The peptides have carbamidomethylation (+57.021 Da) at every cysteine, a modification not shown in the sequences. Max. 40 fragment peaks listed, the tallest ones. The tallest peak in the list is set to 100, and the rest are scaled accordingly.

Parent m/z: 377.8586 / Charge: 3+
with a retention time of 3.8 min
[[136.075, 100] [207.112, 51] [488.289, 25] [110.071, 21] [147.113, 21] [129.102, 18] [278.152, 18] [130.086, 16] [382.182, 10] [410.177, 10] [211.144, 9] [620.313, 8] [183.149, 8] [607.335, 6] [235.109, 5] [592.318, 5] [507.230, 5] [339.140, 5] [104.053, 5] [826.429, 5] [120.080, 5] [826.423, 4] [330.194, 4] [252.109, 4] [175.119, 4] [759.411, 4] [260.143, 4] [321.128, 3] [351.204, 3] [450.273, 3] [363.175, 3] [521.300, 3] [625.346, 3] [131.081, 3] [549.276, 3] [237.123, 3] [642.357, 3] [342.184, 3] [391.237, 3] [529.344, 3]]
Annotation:
immonium M	104.053
immonium H	110.071
y1-H2O	129.102
y1-NH3	130.086
immonium Y	136.075
y1	147.113
PI-CO internal	183.149
a2	207.112
PI internal	211.144
b2	235.109
NH internal	252.109
y2-H2O	260.143
y2	278.152
SNH-H2O internal	321.128
SNH internal	339.140
PIM internal	342.184
y3	391.237
ASNH internal	410.177
y4	488.289
y5	625.346
y7	826.423
First choice: AYASNHPIMK [0.99]
Chemical formula: C50H78N14O14S
Precursor mass error: -0.3 ppm
Bonds covered: 7 of 9
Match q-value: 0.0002
Measured neutral mass: 1130.554 Da
Order not fixed by the main ion series: A1-Y2, S4-N5

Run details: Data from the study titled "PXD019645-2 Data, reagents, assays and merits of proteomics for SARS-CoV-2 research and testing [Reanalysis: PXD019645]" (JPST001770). Cleaved with trypsin. For these measurements the instrument was Orbitrap Fusion Lumos.